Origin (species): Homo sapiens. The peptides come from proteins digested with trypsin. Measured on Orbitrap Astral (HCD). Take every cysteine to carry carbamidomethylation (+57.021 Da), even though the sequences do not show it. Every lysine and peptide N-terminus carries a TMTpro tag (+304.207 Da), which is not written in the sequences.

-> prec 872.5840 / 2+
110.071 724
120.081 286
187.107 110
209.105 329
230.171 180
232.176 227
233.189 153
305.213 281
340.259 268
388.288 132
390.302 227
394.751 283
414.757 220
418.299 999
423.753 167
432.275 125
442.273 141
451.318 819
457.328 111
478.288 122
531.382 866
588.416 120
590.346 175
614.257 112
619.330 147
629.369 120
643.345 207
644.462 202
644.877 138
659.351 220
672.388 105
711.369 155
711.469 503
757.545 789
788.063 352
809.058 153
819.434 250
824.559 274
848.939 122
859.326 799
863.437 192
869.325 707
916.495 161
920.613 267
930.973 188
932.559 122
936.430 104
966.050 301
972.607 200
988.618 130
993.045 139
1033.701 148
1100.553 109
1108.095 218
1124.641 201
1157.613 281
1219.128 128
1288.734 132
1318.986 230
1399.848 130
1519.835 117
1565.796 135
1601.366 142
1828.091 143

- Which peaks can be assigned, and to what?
  y1 +K	451.318
y3 +FL	711.469
y4 +I	824.559
b1 +I	418.299
b2 +I	531.382
b3 +L	644.462
b4 +L	757.545
b5 +Y	920.613
b6 +I	1033.701
a1	390.302
int ILL	340.259
immonium F	120.081
cleaved tag	305.213

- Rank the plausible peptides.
  IILLYIFLK
Estimated probability: 99%

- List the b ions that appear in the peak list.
  b1, b2, b3, b4, b5 and b6.

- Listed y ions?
  y1, y3 and y4.